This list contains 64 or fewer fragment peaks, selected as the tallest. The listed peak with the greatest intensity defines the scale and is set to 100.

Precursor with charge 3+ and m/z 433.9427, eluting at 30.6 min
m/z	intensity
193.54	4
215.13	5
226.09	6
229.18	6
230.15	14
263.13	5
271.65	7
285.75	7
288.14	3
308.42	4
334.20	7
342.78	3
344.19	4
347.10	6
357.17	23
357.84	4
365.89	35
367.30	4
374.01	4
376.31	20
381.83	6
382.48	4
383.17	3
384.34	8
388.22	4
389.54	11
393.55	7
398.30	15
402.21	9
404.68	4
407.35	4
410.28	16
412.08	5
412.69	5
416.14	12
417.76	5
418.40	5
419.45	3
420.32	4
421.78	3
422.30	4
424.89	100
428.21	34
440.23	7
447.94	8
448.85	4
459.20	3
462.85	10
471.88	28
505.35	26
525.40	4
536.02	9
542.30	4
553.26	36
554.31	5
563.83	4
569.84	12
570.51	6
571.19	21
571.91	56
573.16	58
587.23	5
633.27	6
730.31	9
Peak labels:
376.31	y1
505.35	y2
730.31	y4
365.89	y4^2+
570.51	b3
398.30	b5^2+
462.85	b6^2+
389.54	b5-18^2+
428.21	precursor-18^3+
Peptide candidates:
#1 (+229.16)-RAIPQEK(+229.16): likely, 80%
Precursor neutral mass: 1298.806 Da

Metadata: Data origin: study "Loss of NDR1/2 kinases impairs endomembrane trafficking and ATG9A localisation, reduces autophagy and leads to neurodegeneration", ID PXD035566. The specimen is from Mus musculus. Sample details: strain: C57BL/6J background; material: hippocampus; time: postnatal day 20; extract: total proteome (phospho-enrichment flow-through), high-pH reversed-phase fraction; tmt mix: 5 control and 5 Ndr1/2 double knockout hippocampi; fraction: high-pH fraction 4. Peptides were generated by digestion with trypsin. Instrument = Orbitrap Eclipse; fragmentation = CID. Fragment masses are of low resolution, good to about 0.5 m/z.